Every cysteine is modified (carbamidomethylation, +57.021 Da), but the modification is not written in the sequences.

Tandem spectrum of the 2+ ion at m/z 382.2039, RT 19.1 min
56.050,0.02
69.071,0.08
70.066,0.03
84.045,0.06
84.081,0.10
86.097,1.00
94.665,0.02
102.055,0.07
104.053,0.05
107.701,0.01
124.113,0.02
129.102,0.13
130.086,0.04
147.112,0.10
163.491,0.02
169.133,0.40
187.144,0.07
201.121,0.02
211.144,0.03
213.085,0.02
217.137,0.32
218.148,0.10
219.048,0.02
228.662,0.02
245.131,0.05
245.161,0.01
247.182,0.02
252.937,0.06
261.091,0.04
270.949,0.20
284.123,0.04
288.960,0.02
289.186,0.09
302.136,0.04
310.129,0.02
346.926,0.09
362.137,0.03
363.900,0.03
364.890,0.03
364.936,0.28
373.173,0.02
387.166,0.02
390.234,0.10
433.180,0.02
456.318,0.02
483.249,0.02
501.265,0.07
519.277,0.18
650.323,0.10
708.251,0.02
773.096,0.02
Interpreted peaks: 147.112: y1 +K; 218.148: y2 +A; 289.186: y3 +A; 390.234: y4 +T; 519.277: y5 +E; 650.323: y6 +M; 245.131: b2 +IM; 129.102: y1-H2O; 130.086: y1-NH3; 201.121: y2-NH3; 501.265: y5-H2O; 217.137: a2; 261.091: ME internal; 284.123: ETA-H2O internal; 302.136: ETA internal; 362.137: MET internal; 373.173: ETAA internal; 84.045: immonium E-H2O; 84.081: immonium K-NH3; 86.097: immonium L/I; 102.055: immonium E; 104.053: immonium M
Sequence: IMETAAK
Confidence: 99%
PTMs: none | Share of listed intensity explained: 63% | Backbone bonds with an ion: 6 of 6 | Source protein: Aldehyde dehydrogenase (BATR1942_08325, A0ABM5LXD2) | Organism: Bacillus atrophaeus | Precursor neutral mass: 762.393 Da | Order taken from the database: none

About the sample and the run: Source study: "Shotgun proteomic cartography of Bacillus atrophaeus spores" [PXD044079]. Source species: Bacillus atrophaeus ATCC 9372. Recorded for this sample: strain: ATCC 9372; material: spores; extract: SDS-PAGE single band, trypsin digest. Enzyme used for proteolysis: trypsin. The experiment used Q Exactive HF as its mass spectrometer.